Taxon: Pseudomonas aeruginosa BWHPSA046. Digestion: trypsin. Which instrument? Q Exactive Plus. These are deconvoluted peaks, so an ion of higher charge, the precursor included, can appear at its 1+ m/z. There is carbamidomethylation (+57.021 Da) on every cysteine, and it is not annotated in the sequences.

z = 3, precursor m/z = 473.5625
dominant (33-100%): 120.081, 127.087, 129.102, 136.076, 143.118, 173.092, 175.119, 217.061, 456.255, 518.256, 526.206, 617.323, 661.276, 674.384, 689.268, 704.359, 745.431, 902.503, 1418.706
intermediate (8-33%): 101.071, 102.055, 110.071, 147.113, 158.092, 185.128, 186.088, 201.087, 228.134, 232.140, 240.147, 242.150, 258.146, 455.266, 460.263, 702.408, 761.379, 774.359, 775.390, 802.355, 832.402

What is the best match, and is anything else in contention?
  ICHDYIVNEQK [firm, 99%]

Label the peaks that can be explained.
Imm-Q: 101.071
Imm-E: 102.055
Imm-H: 110.071
y1-H2O: 129.102
Imm-Y: 136.076
y1: 147.113
y2-NH3: 258.146
y4: 518.256
b4: 526.206
y5: 617.323
a5: 661.276
b5: 689.268
a6: 774.359
b6: 802.355